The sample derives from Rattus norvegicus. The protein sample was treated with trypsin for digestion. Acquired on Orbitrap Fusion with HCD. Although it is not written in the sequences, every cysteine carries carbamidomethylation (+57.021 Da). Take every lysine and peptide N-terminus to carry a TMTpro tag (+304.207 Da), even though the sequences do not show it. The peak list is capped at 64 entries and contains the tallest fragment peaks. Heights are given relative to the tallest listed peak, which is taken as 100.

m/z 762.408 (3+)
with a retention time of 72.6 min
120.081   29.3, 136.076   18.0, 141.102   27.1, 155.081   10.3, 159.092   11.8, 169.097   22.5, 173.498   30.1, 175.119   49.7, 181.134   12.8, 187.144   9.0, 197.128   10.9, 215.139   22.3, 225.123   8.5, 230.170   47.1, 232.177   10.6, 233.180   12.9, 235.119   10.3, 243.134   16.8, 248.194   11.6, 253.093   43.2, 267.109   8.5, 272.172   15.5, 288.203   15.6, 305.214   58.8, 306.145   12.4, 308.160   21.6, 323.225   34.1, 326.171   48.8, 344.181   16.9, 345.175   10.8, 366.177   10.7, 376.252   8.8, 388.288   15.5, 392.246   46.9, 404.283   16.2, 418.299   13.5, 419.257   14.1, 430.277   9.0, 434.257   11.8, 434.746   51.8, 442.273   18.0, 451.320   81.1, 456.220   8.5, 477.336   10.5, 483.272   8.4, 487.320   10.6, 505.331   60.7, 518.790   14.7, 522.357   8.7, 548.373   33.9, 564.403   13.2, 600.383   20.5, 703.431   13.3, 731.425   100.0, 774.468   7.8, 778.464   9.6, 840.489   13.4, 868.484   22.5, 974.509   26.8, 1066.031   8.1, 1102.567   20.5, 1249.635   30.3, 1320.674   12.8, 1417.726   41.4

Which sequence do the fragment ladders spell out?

A precursor at m/z 762.408 with charge 3+ means a neutral mass of 2284.202 Da.

Here is the y series, read from the C-terminus and starting from water plus a proton (19.018):
y1 175.119: +156.101 = R
y2 288.203: +113.084 = L/I
y4 430.277: +142.074 = tentatively A + A
y6 600.383: +170.106 = maybe A + V, or G + L/I; order not shown
y? 974.509: +374.126 = unidentified residues
y? 1102.567: +128.058 = Q
y? 1249.635: +147.068 = F
y? 1320.674: +71.039 = A
y? 1417.726: +97.052 = P
The gap from the last y ion to the whole peptide (MH+) is 867.48, which corresponds to unidentified residues

b series, reading in from the N-terminus, initial value a proton (1.007):
b1 392.246: +391.239 = S with the terminal +304.21
b2 505.331: +113.085 = L/I
b4 731.425: +226.094 = maybe E + P; order not shown
b5 868.484: +137.059 = H

Putting the steps together: SL[226.094]HPAFQ[374.126][170.106][142.074]LR. This is not a full sequence. L is written for L/I.

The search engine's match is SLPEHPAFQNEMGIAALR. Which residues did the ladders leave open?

226.094: PE, 226.095 by calculation
374.126: NEM, 374.126 by calculation
170.106: GI, 170.106 by calculation
142.074: AA, 142.074 by calculation
Calculated mass 2284.196 Da; observed 2284.202 Da.

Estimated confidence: high
Assigned peaks:
  120.081 imm F
  141.102 internal-PA-CO
  169.097 internal-PA
  175.119 y1
  235.119 internal-HP
  267.109 internal-EH
  288.203 y2
  305.214 tag ion
  392.246 b1
  430.277 y4
  434.746 b5^2
  477.336 a2
  483.272 b6^2
  487.320 b2-H2O
  505.331 b2
  518.790 b7^2
  600.383 y6
  703.431 a4
  731.425 b4
  840.489 a5
  868.484 b5
  974.509 y9
  1102.567 y10
  1249.635 y11
  1320.674 y12
  1417.726 y13